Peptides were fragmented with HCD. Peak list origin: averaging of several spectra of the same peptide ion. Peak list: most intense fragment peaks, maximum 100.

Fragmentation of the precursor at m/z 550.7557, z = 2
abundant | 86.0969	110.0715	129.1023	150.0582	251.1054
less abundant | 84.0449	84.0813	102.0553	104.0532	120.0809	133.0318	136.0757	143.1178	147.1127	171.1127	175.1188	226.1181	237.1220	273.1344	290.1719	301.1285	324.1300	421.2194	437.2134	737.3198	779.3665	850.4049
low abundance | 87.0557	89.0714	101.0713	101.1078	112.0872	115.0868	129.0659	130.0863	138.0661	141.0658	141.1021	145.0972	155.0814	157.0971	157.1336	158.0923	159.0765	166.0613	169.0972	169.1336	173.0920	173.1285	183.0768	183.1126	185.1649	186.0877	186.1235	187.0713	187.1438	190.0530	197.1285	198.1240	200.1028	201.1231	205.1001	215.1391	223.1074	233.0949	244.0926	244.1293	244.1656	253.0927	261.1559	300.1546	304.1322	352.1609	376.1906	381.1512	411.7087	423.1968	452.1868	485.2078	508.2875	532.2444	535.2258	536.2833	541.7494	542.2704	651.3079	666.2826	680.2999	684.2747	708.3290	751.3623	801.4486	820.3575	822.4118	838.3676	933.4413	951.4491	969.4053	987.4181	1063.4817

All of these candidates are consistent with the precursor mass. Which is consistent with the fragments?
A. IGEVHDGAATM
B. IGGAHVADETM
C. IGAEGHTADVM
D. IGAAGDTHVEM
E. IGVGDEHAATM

Option: A; peptide: IGEVHDGAATM. Ion types: b and y; matched: 11 for A, 6 for B, 4 for C, 6 for D and 8 for E.

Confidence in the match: 99%
Interpreted peaks: 84.0449 imm(E-H2O) | 86.0969 imm(L/I) | 101.0713 int GA-CO | 102.0553 imm(E) | 104.0532 imm(M) | 110.0715 imm(H) | 129.0659 int GA | 143.1178 a2 | 145.0972 int AT-CO | 150.0582 y1 | 155.0814 int AT-H2O | 159.0765 int GE-CO | 171.1127 b2 | 173.0920 int AT | 187.0713 int GE | 200.1028 int GAA | 226.1181 int AAT-H2O | 233.0949 y2-H2O | 244.0926 int DGA | 244.1293 int AAT | 251.1054 y2 | 253.0927 int HD | 300.1546 b3 | 304.1322 y3-H2O | 352.1609 int VHD | 381.1512 int HDGA | 423.1968 int GEVH | 485.2078 y10-H2O(2+) | 508.2875 a5 | 536.2833 b5 | 541.7494 prec-H2O(2+) | 651.3079 b6 | 684.2747 y7-H2O | 708.3290 b7 | 751.3623 a8 | 779.3665 b8 | 822.4118 a9 | 850.4049 b9 | 933.4413 b10-H2O | 951.4491 b10 | 969.4053 y10-H2O | 987.4181 y10